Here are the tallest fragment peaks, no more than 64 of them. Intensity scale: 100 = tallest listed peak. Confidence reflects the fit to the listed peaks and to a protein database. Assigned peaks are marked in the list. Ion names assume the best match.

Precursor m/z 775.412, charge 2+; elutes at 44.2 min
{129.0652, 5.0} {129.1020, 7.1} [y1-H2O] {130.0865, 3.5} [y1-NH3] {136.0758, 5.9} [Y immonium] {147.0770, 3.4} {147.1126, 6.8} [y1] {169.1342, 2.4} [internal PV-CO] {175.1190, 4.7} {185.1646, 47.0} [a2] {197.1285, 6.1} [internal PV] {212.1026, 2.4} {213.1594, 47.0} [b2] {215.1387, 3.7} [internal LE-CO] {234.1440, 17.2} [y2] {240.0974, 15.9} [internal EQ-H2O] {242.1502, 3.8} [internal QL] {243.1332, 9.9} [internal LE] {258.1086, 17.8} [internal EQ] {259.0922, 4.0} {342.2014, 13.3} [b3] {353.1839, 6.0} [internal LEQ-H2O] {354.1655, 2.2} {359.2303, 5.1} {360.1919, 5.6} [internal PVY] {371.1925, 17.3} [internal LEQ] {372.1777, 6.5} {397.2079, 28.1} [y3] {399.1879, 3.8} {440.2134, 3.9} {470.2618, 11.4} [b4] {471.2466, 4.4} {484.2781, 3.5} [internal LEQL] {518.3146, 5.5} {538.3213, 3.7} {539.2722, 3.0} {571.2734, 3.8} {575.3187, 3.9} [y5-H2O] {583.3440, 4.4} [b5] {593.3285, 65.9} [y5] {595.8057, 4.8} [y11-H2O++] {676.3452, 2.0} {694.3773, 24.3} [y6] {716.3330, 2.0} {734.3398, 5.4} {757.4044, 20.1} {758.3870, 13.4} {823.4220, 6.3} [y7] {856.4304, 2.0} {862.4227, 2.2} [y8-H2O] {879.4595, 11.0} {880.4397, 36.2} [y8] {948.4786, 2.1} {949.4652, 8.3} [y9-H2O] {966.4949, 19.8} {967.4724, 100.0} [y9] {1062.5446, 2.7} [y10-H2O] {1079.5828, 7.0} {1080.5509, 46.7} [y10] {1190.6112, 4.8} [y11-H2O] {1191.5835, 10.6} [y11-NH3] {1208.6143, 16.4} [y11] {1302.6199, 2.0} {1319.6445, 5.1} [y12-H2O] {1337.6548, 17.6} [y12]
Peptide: VLEQLSGQ[Deamidated]TPVYSK
Match confidence: confident
Next best: nothing close
Modified residues: deamidation on Q8; Monoisotopic mass: 1548.8035 Da; Explained intensity: 81%; Neutral mass: 1548.809 Da

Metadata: Biological source: Sordaria macrospora. Experimental condition: strain: R19027 (wild type); genotype: wild type; genome: PRJNA391581; material: mycelium; time: 7 days; medium: BMM liquid medium; method: trypsin digestion, pH 8. Digestion protease: trypsin.